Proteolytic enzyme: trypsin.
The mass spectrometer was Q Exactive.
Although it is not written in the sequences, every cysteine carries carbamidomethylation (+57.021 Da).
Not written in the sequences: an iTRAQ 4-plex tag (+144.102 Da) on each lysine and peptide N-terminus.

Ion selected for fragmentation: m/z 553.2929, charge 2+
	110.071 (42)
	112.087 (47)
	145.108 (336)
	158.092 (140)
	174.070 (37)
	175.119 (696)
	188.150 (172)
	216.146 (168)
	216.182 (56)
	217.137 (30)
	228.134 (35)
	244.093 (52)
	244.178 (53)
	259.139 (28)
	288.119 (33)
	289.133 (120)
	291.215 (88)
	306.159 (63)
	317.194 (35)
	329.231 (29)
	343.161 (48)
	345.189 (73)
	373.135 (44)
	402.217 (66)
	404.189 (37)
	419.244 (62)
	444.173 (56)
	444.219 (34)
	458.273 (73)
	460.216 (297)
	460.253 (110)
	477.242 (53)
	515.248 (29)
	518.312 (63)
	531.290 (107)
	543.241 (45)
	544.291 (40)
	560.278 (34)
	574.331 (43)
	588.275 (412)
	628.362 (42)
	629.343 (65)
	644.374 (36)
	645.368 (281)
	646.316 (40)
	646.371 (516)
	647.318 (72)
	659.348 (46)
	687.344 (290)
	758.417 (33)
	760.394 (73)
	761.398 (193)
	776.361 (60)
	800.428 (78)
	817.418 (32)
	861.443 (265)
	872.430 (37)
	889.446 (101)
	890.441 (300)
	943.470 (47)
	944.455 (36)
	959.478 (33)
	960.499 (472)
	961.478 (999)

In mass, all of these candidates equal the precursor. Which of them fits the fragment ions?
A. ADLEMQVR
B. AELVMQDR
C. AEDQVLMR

C, AEDQVLMR. Looking at matched b and y ions, we get 3 for A, 6 for B and 13 for C.

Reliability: 99%
Peak labels:
| m/z | ion |
|---|---|
| 112.087 | imm. R-NH3 |
| 145.108 | whole tag |
| 158.092 | y1-NH3 |
| 175.119 | y1 |
| 188.150 | a1 |
| 216.146 | b1 |
| 228.134 | int. QV |
| 244.093 | int. DQ |
| 289.133 | y2-NH3 |
| 306.159 | y2 |
| 317.194 | a2 |
| 343.161 | int. DQV |
| 345.189 | b2 |
| 373.135 | int. EDQ |
| 402.217 | y3-NH3 |
| 419.244 | y3 |
| 460.216 | b3 |
| 518.312 | y4 |
| 544.291 | parent-H2O++ |
| 560.278 | a4 |
| 588.275 | b4 |
| 629.343 | y5-NH3 |
| 646.371 | y5 |
| 659.348 | a5 |
| 687.344 | b5 |
| 761.398 | y6 |
| 800.428 | b6 |
| 872.430 | y7-H2O |
| 890.441 | y7 |